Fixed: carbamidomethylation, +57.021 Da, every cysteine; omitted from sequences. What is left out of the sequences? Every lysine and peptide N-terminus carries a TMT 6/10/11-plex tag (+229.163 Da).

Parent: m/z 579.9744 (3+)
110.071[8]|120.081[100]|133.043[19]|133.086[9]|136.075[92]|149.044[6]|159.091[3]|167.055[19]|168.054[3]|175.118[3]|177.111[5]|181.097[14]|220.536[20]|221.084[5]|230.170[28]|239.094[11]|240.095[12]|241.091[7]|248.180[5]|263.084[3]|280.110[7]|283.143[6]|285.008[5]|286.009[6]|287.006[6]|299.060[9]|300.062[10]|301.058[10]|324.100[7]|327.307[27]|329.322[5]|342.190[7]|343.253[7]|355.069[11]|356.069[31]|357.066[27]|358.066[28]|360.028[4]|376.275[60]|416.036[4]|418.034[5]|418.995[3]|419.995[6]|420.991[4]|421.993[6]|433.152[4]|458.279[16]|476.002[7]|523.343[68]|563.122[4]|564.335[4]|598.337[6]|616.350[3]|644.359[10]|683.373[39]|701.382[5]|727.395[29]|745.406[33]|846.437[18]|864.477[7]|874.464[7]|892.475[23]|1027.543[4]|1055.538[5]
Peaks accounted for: y1 +K = 376.275, y2 +F = 523.343, y3 +C = 683.373, y3++ = 342.190, y4 +Y = 846.437, b1 +I = 343.253, b2 +D = 458.279, b3 +W = 644.359, b4 +T = 745.406, b5 +F = 892.475, b6 +Y = 1055.538, b4-H2O = 727.395, b5-H2O = 874.464, a5 = 864.477, a6 = 1027.543, internal-YC = 324.100, F immonium = 120.081, C(cam) immonium = 133.043, Y immonium = 136.075, W immonium = 159.091, cleaved tag = 230.170
Interpretation: IDWTFYCFK - 99%
Cleavages seen: 8 of 8; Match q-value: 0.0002; From protein: sulfate adenylyltransferase (sat, A0A6P1ZKR7); Precursor neutral mass: 1736.901 Da

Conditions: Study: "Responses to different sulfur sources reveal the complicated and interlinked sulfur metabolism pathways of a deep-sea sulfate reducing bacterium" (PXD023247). The sample was prepared from Oceanidesulfovibrio marinus. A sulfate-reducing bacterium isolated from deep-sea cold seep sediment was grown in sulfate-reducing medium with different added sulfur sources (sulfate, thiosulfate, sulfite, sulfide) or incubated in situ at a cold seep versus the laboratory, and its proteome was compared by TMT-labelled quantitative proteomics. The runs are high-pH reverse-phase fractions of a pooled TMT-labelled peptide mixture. The sample: run type: fraction series; strain: CS1; material: cells. Protease: trypsin. For these measurements the instrument was Q Exactive Plus and fragmentation was done by HCD.